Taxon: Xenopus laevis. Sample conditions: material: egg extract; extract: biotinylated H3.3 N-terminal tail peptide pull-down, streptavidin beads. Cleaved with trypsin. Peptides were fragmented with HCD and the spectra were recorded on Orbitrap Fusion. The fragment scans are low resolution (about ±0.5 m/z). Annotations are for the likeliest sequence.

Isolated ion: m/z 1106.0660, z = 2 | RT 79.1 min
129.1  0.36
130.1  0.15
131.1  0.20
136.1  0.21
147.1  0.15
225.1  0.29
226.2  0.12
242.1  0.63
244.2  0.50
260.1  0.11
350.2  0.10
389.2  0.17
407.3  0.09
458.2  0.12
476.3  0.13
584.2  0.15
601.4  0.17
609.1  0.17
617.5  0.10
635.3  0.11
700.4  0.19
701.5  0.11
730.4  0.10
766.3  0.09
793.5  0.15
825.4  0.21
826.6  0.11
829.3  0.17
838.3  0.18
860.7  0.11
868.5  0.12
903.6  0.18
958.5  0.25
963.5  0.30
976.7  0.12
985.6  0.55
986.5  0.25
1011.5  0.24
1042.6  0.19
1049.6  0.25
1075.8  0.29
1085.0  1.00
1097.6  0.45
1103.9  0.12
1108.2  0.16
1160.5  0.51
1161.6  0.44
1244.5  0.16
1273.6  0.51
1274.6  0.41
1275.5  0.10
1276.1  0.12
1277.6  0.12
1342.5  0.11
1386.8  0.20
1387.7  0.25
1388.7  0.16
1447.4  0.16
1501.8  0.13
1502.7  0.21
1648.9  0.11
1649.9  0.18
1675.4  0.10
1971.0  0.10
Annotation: 147.1 [y1 +K]; 260.1 [y2 +L]; 601.4 [y5 +RQG]; 700.4 [y6 +V]; 958.5 [y8 +EE]; 1160.5 [y10 +SD]; 1273.6 [y11 +L]; 1386.8 [y12 +I]; 1501.8 [y13 +D]; 1648.9 [y14 +F]; 868.5 [y15^2+ +S]; 985.6 [y17^2+ +FS]; 1049.6 [y18^2+ +Q]; 242.1 [b2 +IQ]; 389.2 [b3 +F]; 476.3 [b4 +S]; 825.4 [b7 +SFD]; 129.1 [y1-H2O]; 584.2 [y5-NH3]; 225.1 [b2-NH3]; 458.2 [b4-H2O]; 976.7 [b17^2+ or y17-H2O^2+]; 701.5 [y6 M+1]; 1161.6 [y10 M+1]; 1274.6 [y11 M+1]
Leading candidate: IQFSSFDILSDEEVRQGLK
Probability: 99%
Also possible: none
Modifications: none
Calculated monoisotopic mass: 2210.1219 Da
Intensity explained: 46%
Bonds covered: 14 of 18
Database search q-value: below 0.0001
Order taken from the database: S10-D11, R15-G17